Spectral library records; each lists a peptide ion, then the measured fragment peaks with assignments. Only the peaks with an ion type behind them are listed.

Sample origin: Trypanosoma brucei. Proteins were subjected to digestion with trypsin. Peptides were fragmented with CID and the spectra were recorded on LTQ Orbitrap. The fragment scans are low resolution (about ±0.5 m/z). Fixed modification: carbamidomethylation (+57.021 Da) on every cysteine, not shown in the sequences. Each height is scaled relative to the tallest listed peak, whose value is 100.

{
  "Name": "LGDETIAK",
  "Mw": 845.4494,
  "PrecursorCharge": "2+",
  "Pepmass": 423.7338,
  "peak_list": [[147.13, 8, "y1"], [171.05, 12, "b2"], [218.05, 10, "y2"], [286.24, 7, "b3"], [331.32, 8, "y3"], [414.62, 100, "precursor-H2O²⁺"], [561.47, 21, "y5"], [562.33, 6, "y5 13C"], [676.37, 72, "y6"], [677.30, 10, "y6 13C"], [700.36, 8, "b7"], [733.30, 69, "y7"], [734.42, 24, "y7 13C"]]
}
Conf.: 0.99

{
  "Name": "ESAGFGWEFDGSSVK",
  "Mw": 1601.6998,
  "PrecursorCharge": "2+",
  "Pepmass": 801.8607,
  "peak_list": [[327.07, 9, "b4-H2O"], [474.22, 16, "b5-H2O"], [477.33, 13, "y5"], [492.26, 6, "b5"], [531.28, 16, "b6-H2O"], [629.86, 7, "y11²⁺"], [658.36, 14, "y12²⁺"], [693.94, 19, "y13²⁺"], [717.25, 32, "b7-H2O"], [735.34, 8, "b7"], [739.33, 37, "y7"], [740.29, 6, "y7 13C"], [868.51, 66, "y8"], [869.44, 7, "y8 13C"], [1054.45, 29, "y9"], [1055.50, 10, "y9 13C"], [1093.43, 8, "y10-H2O"], [1111.48, 100, "y10"], [1112.46, 24, "y10 13C"], [1252.40, 8, "b12-H2O"], [1258.59, 9, "y11"], [1315.54, 21, "y12"]]
}
Conf.: 0.99

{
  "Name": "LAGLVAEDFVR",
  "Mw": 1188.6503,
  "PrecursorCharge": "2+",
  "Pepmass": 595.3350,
  "peak_list": [[185.15, 2, "b2"], [242.15, 7, "b3"], [327.19, 11, "a4"], [355.27, 15, "b4"], [421.24, 6, "y3"], [426.21, 18, "a5"], [454.27, 27, "b5"], [455.33, 2, "b5 13C"], [503.37, 3, "y9²⁺"], [507.31, 3, "b6-H2O"], [525.16, 9, "b6"], [536.21, 10, "y4"], [538.97, 3, "y10²⁺"], [586.44, 4, "precursor-H2O²⁺"], [665.29, 26, "y5"], [666.41, 4, "y5 13C"], [736.37, 100, "y6"], [737.37, 16, "y6 13C"], [769.28, 2, "b8"], [835.41, 68, "y7"], [836.47, 18, "y7 13C"], [916.42, 4, "b9"], [1005.53, 18, "y9"], [1006.54, 2, "y9 13C"], [1015.38, 9, "b10"], [1016.49, 2, "b10 13C"], [1076.64, 2, "y10"]]
}
Conf.: 0.99

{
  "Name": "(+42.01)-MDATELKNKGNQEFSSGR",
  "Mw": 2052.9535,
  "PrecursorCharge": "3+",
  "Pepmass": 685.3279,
  "peak_list": [[360.07, 31, "b3"], [406.28, 49, "y4"], [553.40, 67, "y5"], [565.99, 26, "b10²⁺ or y15³⁺"], [572.14, 33, "b5-H2O"], [589.50, 91, "y16³⁺"], [612.58, 100, "y11²⁺"], [676.34, 54, "y12²⁺"], [797.59, 92, "y14²⁺"], [810.26, 22, "y7"], [848.18, 78, "y15²⁺"], [883.62, 28, "y16²⁺"], [906.39, 29, "y8-H2O"], [981.41, 33, "y9"]]
}
Conf.: 0.99